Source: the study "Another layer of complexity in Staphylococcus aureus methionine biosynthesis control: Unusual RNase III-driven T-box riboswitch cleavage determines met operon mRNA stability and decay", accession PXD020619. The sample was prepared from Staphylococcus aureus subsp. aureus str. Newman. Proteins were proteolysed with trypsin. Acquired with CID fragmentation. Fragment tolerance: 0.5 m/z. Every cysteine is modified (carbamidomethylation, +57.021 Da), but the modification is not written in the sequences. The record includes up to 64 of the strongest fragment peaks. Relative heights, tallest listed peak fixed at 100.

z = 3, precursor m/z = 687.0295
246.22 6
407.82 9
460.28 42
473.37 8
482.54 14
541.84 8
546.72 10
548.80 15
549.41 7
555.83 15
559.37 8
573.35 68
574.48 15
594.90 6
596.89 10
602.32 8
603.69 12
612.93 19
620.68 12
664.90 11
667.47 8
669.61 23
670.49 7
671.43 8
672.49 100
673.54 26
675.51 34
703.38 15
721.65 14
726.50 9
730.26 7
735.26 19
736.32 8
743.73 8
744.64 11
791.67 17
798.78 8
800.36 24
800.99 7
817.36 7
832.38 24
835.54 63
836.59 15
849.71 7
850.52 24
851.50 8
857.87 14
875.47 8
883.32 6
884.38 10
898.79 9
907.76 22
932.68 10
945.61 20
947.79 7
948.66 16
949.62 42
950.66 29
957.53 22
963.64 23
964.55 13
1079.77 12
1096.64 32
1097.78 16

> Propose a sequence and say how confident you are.
EYKGAATELFNYVIDVVK - 0.99

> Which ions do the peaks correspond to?
- 246.22: y2
- 460.28: y4
- 473.37: b9-H2O^2
- 482.54: b9^2
- 548.80: y9^2
- 549.41: b5
- 555.83: b10^2
- 573.35: y5
- 574.48: y5 iso1
- 602.32: b6-H2O
- 612.93: b11^2
- 672.49: y6
- 673.54: y6 iso1
- 703.38: b7-H2O
- 791.67: y14^2 or b14-H2O^2
- 800.36: b14^2
- 832.38: b8-H2O
- 835.54: y7
- 836.59: y7 iso1
- 850.52: b8
- 851.50: b8 iso1
- 857.87: b15^2
- 884.38: y16^2
- 907.76: b16^2
- 949.62: y8
- 950.66: y8 iso1
- 963.64: b9
- 964.55: b9 iso1
- 1096.64: y9
- 1097.78: y9 iso1

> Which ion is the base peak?
Peak at m/z 672.49, assigned y6: the last 6 residues (VIDVVK), charge 1+.

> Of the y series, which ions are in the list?
y2, y4, y5, y6, y7, y8, y9 and y16.

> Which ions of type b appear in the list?
b5, b8, b9, b10, b11, b14, b15 and b16.

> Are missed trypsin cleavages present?
The enzyme failed to cut after K3, giving a count of 1.